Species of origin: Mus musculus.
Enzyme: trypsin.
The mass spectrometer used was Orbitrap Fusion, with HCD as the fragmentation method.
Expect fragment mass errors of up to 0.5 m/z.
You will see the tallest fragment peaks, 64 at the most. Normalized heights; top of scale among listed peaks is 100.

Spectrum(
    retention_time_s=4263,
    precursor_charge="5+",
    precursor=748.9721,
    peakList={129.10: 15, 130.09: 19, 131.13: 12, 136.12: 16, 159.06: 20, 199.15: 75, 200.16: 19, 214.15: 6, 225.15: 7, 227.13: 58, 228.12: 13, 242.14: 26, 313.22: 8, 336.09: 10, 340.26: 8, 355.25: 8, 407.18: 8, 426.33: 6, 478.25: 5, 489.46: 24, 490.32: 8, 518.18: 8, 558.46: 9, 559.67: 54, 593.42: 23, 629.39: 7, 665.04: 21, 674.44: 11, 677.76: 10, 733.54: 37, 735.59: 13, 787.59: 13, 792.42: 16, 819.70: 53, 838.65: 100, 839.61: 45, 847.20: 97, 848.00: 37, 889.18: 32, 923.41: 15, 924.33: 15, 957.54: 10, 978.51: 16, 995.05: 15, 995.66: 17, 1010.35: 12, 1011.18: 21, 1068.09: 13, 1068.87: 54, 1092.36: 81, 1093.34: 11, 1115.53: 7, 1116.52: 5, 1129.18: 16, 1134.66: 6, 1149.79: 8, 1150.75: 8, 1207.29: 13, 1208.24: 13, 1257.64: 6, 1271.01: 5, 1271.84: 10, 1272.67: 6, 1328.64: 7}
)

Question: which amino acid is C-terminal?
Arginine, i.e. R.

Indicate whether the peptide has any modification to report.
No, none.

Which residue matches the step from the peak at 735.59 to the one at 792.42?
The spacing comes out at 56.83. That corresponds to glycine (G), residue mass 57.02.

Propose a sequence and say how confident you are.
LLIQAGYDVNIKDYDGWTPLHAAAHWGKEEACR
Estimated probability: 0.99

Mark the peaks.
imm Y 136.12; imm W 159.06; a2 199.15; b2 227.13; b3 340.26; y4 478.25; y9²⁺ 558.46; y11²⁺ 629.39; b12²⁺ or y12²⁺ 665.04; y13²⁺ 733.54; y6 735.59; y7 792.42; y15²⁺ 838.65; y16²⁺ 889.18; y8 978.51; y26³⁺ 995.05; y18²⁺ 1010.35; y19²⁺ 1068.09; y9 1115.53; y9 iso1 1116.52; y30³⁺ 1134.66; y20²⁺ 1149.79; y21²⁺ or b21²⁺ 1207.29; y11 1257.64; y22²⁺ 1271.01; y12 1328.64

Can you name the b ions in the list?
b2 and b3.

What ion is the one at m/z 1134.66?
Peak m/z 1134.66 -> y30³⁺: the last 30 residues (QAGYDVNIKDYDGWTPLHAAAHWGKEEACR), charge 3+.

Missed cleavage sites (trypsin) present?
2 found, after K12 and K28.

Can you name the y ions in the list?
y4, y6, y7, y8, y9, y11, y12, y13, y15, y16, y18, y19, y20, y22, y26 and y30.